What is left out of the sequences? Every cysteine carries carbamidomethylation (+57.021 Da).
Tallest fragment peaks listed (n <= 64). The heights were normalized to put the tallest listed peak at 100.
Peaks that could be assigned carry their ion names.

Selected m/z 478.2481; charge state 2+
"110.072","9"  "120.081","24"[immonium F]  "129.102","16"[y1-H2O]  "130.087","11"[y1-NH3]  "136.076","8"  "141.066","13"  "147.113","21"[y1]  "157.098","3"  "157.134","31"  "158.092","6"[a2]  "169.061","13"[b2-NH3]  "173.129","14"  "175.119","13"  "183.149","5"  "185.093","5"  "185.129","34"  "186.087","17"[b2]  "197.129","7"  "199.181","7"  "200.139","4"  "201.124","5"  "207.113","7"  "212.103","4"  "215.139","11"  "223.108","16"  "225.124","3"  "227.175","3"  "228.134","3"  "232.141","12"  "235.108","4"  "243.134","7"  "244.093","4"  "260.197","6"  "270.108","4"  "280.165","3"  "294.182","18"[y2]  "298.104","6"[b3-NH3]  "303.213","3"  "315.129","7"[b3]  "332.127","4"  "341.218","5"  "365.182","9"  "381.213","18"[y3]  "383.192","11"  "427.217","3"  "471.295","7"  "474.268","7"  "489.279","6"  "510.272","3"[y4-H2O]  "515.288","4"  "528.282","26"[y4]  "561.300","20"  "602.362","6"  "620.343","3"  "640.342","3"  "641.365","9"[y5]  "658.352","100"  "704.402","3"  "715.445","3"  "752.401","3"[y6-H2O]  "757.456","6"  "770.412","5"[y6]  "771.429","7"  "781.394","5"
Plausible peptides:
- ANEIFSFK (prob. 99%)
Modified residues: none | Chemical formula: C45H66N10O13 | Intensity explained: 31% | Bonds covered: 6 of 7 | Precursor neutral mass: 954.482 Da

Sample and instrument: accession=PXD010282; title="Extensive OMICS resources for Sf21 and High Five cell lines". The study's record names Spodoptera frugiperda and Trichoplusia ni. Protease used: trypsin. Processing: isotope clusters collapsed and converted to charge 1; other peaks left as measured.